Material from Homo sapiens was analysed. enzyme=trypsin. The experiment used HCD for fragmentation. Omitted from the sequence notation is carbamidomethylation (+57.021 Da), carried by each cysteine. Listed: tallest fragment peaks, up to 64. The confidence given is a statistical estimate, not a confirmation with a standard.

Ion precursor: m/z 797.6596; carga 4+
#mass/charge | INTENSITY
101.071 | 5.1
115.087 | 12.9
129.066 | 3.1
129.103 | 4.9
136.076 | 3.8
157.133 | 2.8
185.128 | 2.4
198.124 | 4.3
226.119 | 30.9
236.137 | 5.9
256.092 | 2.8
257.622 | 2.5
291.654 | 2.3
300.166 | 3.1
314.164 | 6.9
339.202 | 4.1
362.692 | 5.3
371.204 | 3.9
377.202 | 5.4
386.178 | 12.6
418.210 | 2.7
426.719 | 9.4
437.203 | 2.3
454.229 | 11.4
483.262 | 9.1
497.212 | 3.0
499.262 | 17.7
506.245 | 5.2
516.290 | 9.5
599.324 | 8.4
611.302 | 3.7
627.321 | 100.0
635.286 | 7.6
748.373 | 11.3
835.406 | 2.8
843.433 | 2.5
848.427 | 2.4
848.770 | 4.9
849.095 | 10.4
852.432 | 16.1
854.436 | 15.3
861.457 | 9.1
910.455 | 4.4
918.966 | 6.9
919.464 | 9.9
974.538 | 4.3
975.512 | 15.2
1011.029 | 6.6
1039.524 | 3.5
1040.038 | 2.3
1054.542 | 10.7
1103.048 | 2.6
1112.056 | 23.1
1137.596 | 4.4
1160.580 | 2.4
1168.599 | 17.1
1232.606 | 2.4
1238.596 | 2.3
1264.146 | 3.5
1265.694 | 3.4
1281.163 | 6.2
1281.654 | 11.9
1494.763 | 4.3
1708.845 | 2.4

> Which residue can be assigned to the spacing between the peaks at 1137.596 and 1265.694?
The difference is 128.098, which corresponds to lysine (K), residue mass 128.095.

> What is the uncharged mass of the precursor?
Multiplying (m/z − 1.00728) by 4 gives a neutral mass of 3186.609 Da.

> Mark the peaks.
y3+ +TEK at 377.20 | y4+ +E at 506.25 | y5+ +E at 635.29 | y6+ +L at 748.37 | y7+ +L at 861.46 | y8+ +L at 974.54 | y9+ +Y at 1137.60 | y10+ +K at 1265.69 | y12+ +ND at 1494.76 | y14+ +DV at 1708.85 | y15++ +Q at 918.97 | y16++ +L at 975.51 | y17++ +A at 1011.03 | y18++ +S at 1054.54 | y19++ +D at 1112.06 | y20++ +L at 1168.60 | y22++ +PQ at 1281.16 | y22+++ at 854.44 | b4+ at 386.18 | b5+ +I at 499.26 | b6+ +Q at 627.32 | b6++ at 314.16 | b7++ +P at 362.69 | b8+ +Q at 852.43 | b8++ at 426.72 | b9++ +L at 483.26 | b12+ +DSA at 1238.60 | y1-H2O+ at 129.10 | y15-NH3++ at 910.46 | y19-H2O++ at 1103.05 | b8-NH3+ at 835.41 | b8-NH3++ at 418.21 | b12-NH3++ at 611.30 | a6+ at 599.32 | internal AL-CO at 157.13 | internal AL at 185.13 | internal QP-CO at 198.12 | internal QP at 226.12 | internal IQP at 339.20 | internal DIQP at 454.23 | immonium Q at 101.07 | immonium Y at 136.08 | y15++ M+1 at 919.46 | y22++ M+1 at 1281.65

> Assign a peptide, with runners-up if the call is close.
#1 GRGDIQPQLDSALQDVNDKYLLLEETEK - almost certain, 99%

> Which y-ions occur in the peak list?
y3, y4, y5, y6, y7, y8, y9, y10, y12, y14, y15, y16, y17, y18, y19, y20 and y22.